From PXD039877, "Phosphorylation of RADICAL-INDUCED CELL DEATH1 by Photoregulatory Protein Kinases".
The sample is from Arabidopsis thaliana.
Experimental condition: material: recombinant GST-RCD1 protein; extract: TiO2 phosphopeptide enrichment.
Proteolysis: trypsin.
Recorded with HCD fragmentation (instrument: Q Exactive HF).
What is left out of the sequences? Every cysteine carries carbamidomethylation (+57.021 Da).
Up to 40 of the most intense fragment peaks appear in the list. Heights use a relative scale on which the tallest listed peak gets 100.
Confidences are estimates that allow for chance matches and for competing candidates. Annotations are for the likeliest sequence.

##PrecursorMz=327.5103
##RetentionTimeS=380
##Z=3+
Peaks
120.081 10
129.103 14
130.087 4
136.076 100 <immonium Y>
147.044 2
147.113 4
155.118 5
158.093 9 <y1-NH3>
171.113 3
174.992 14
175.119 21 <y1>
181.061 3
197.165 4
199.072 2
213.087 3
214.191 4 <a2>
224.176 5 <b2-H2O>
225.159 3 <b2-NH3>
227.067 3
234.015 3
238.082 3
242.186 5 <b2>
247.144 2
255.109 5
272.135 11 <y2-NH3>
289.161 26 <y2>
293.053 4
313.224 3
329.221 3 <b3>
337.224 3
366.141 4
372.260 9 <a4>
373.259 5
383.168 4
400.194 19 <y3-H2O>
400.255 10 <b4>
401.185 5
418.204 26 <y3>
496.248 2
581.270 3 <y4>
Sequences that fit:
  KLSAYENR 99%
Modifications: none
Molecular formula: C42H69N13O14
Calculated mass: 979.5087 Da
Cleavages seen: 6 of 7
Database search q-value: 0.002
Neutral mass: 979.509 Da
Specificity: one end was not made by the enzyme